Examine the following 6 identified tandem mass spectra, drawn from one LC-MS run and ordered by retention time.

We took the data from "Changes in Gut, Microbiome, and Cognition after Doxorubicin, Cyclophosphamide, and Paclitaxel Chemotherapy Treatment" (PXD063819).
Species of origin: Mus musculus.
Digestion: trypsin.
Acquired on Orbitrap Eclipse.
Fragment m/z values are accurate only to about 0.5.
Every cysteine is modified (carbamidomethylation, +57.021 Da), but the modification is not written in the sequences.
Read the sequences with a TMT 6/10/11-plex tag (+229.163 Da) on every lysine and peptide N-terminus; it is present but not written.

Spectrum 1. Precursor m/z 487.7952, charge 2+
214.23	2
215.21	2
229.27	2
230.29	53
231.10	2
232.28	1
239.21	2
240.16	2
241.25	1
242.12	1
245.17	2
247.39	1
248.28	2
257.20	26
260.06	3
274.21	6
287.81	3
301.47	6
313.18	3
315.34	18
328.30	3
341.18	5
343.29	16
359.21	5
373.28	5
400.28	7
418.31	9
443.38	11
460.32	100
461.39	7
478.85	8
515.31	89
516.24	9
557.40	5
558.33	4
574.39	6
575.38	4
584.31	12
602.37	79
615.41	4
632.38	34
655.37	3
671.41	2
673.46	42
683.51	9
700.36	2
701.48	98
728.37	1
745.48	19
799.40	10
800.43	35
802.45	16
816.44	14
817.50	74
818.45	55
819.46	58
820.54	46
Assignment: IGDSVVR, probability 99%
Molecular formula: C39[13C]4H76N11[15N]O13
Theoretical neutral mass: 973.5759 Da
Matched intensity: 56%
Backbone bonds with an ion: 6 of 6
Taxon: Mus musculus
Stretches of unproven order: none
Assignments:
  257.20 y2-NH3
  274.21 y2
  315.34 a1
  343.29 b1
  373.28 y3
  400.28 b2
  443.38 y4-NH3
  460.32 y4
  461.39 y4 13C
  478.85 parent-H2O²⁺
  515.31 b3
  516.24 b3 13C
  557.40 y5-H2O
  574.39 a4
  584.31 b4-H2O
  602.37 b4
  615.41 y6-NH3
  632.38 y6
  683.51 b5-H2O
  701.48 b5
  800.43 b6

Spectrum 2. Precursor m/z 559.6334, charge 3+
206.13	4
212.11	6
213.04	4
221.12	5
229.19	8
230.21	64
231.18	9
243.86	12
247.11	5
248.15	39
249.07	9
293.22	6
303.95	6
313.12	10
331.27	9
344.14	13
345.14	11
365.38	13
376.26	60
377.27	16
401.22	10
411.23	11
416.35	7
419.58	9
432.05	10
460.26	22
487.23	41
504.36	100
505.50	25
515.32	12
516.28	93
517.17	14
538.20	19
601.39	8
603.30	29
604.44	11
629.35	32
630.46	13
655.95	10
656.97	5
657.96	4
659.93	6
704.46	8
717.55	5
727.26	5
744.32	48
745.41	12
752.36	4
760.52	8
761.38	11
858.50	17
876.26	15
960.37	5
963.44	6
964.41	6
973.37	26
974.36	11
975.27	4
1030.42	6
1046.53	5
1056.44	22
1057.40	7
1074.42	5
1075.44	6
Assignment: NGDIDNDTVQK, probability 99%
Molecular formula: C64[13C]8H119N17[15N]2O26
Theoretical neutral mass: 1675.8783 Da
Matched intensity: 62%
Backbone bonds with an ion: 10 of 10
Taxon: Mus musculus
Stretches of unproven order: none
Assignments:
  344.14 b1
  376.26 y1
  377.27 y1 13C
  401.22 b2
  487.23 b7²⁺
  504.36 y2
  505.50 y2 13C
  516.28 b3
  517.17 b3 13C
  538.20 b8²⁺
  601.39 a4
  603.30 y3
  604.44 y3 13C
  629.35 b4
  630.46 b4 13C
  704.46 y4
  744.32 b5
  745.41 b5 13C
  858.50 b6
  973.37 b7
  974.36 b7 13C
  1056.44 b8-H2O
  1057.40 b8-H2O 13C
  1074.42 b8

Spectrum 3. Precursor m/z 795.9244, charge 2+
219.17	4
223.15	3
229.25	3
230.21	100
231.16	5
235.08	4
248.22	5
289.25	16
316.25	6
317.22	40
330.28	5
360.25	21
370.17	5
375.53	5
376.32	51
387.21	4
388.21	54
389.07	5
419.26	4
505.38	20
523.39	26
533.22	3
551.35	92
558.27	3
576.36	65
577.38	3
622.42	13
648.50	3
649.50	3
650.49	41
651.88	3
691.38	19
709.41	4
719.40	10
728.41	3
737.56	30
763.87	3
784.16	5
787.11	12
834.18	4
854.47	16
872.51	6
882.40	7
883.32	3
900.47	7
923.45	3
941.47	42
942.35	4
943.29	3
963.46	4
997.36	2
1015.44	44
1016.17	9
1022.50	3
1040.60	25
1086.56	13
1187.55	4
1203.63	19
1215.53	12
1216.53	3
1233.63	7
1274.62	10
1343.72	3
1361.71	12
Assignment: SAYVSYDAEK, probability 99%
Molecular formula: C66[13C]8H113N13[15N]2O23
Theoretical neutral mass: 1589.8343 Da
Matched intensity: 77%
Backbone bonds with an ion: 9 of 9
Taxon: Mus musculus
Stretches of unproven order: none
Assignments:
  289.25 a1
  317.22 b1
  360.25 a2
  370.17 b2-H2O
  376.32 y1
  388.21 b2
  389.07 b2 13C
  505.38 y2
  523.39 a3
  533.22 b3-H2O
  551.35 b3
  576.36 y3
  577.38 y3 13C
  622.42 a4
  650.49 b4
  691.38 y4
  709.41 a5
  719.40 b5-H2O
  737.56 b5
  787.11 parent-H2O²⁺
  854.47 y5
  872.51 a6
  882.40 b6-H2O
  883.32 b6-H2O 13C
  900.47 b6
  923.45 y6-H2O
  941.47 y6
  942.35 y6 13C
  1015.44 b7
  1022.50 y7-H2O
  1040.60 y7
  1086.56 b8
  1203.63 y8
  1215.53 b9
  1216.53 b9 13C
  1274.62 y9

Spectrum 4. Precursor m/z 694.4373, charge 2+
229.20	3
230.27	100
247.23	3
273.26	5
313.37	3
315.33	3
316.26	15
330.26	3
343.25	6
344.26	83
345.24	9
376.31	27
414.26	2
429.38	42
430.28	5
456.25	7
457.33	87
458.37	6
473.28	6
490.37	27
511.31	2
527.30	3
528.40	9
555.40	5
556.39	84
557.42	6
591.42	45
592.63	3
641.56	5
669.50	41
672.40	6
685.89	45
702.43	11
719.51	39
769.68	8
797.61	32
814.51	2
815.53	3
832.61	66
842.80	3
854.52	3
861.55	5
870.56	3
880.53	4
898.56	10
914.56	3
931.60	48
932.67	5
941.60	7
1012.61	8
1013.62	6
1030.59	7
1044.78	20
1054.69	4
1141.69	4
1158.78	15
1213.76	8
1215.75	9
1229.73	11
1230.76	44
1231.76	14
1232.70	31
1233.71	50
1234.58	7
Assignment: NIVLQTNK, probability 99%
Molecular formula: C56[13C]8H112N14[15N]2O17
Theoretical neutral mass: 1386.8600 Da
Matched intensity: 66%
Backbone bonds with an ion: 7 of 7
Taxon: Mus musculus
Stretches of unproven order: none
Assignments:
  316.26 a1
  344.26 b1
  376.31 y1
  429.38 a2
  457.33 b2
  458.37 b2 13C
  473.28 y2-NH3
  490.37 y2
  528.40 a3
  556.39 b3
  557.42 b3 13C
  591.42 y3
  641.56 a4
  669.50 b4
  685.89 parent-H2O²⁺
  702.43 y4-NH3
  719.51 y4
  797.61 b5
  814.51 y5-H2O
  815.53 y5-NH3
  832.61 y5
  870.56 a6
  880.53 b6-H2O
  898.56 b6
  914.56 y6-NH3
  931.60 y6
  932.67 y6 13C
  1012.61 b7
  1013.62 b7 13C
  1044.78 y7

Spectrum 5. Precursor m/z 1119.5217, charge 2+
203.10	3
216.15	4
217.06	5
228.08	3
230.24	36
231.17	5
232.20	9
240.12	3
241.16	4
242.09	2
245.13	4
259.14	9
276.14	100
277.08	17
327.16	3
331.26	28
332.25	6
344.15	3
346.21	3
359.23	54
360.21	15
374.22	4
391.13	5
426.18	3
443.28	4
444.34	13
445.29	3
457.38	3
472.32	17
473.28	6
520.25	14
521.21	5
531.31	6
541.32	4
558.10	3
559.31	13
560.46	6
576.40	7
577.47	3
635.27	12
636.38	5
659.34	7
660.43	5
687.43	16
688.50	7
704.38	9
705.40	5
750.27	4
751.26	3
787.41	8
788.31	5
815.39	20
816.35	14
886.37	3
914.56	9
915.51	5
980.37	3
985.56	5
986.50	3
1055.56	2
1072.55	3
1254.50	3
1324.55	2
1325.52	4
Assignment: EISQQVASWTEDDEDTR, probability 99%
Molecular formula: C90[13C]4H145N24[15N]O38
Theoretical neutral mass: 2237.0287 Da
Matched intensity: 68%
Backbone bonds with an ion: 14 of 16
Taxon: Mus musculus
Stretches of unproven order: T10-E11, T16-R17
Assignments:
  259.14 y2-NH3
  276.14 y2
  331.26 a1
  359.23 b1
  360.21 b1 13C
  374.22 y3-NH3
  391.13 y3
  444.34 a2
  472.32 b2
  473.28 b2 13C
  520.25 y4
  521.21 y4 13C
  531.31 a3
  541.32 b3-H2O
  559.31 b3
  560.46 b3 13C
  635.27 y5
  636.38 y5 13C
  659.34 a4
  687.43 b4
  688.50 b4 13C
  750.27 y6
  787.41 a5
  815.39 b5
  914.56 b6
  915.51 b6 13C
  980.37 y8
  985.56 b7
  986.50 b7 13C
  1055.56 b8-NH3
  1072.55 b8
  1324.55 y11

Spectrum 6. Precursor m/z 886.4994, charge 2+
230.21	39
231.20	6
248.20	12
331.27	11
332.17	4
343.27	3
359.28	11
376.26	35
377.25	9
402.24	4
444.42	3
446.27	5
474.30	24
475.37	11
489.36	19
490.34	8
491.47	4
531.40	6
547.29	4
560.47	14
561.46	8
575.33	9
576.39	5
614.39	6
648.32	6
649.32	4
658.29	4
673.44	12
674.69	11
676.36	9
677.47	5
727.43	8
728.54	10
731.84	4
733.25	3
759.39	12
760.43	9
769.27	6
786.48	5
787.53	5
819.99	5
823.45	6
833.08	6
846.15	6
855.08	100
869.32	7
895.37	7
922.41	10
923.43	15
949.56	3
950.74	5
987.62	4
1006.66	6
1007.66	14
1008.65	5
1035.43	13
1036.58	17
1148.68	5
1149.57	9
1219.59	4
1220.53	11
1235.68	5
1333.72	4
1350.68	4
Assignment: EDTTM[Oxidation]YLLALK, probability 99%
Molecular formula: C74[13C]8H136N14[15N]2O24S
Theoretical neutral mass: 1770.9843 Da
Matched intensity: 31%
Backbone bonds with an ion: 10 of 10
Taxon: Mus musculus
Stretches of unproven order: none
Assignments:
  331.27 a1
  359.28 b1
  376.26 y1
  377.25 y1 13C
  446.27 a2
  474.30 b2
  489.36 y2
  490.34 y2 13C
  547.29 a3
  560.47 y3
  575.33 b3
  648.32 a4
  658.29 b4-H2O
  673.44 y4
  676.36 b4
  677.47 b4 13C
  786.48 y5
  823.45 b5
  949.56 y6